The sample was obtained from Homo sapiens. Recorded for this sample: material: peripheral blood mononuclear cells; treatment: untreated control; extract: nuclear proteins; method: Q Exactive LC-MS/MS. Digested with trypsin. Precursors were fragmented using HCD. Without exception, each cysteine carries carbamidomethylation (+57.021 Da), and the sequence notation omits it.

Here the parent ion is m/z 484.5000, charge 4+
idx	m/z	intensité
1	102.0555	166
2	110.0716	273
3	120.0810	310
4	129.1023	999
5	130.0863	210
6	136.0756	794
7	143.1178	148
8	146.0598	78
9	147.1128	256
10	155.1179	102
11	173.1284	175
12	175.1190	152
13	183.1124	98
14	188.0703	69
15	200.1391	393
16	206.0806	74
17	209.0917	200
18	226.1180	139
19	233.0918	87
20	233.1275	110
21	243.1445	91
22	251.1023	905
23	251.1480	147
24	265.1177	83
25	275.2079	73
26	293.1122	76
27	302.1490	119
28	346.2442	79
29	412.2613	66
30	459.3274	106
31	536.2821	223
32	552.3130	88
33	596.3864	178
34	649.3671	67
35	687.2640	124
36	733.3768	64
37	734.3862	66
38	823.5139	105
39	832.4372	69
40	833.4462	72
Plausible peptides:
#1 DYNKYEEGINIHLAKK, probability 90%
Monoisotopic mass: 1933.9898 Da
Precursor mass error: -9.7 ppm
Bonds covered: 6 of 15
Protein: Cleavage stimulation factor subunit 3 (CSTF3, Q12996)
Taxon: Homo sapiens
Measured neutral mass: 1933.971 Da
Order not fixed by the main ion series: D1-I9, N10-I11
Assignments: 102.0555: immonium E | 110.0716: immonium H | 129.1023: y1-18 | 130.0863: y1-17 | 136.0756: immonium Y | 147.1128: y1 | 251.1023: a2 | 275.2079: y2 | 346.2442: y3 | 412.2613: y7^2+ | 459.3274: y4 | 596.3864: y5 | 823.5139: y7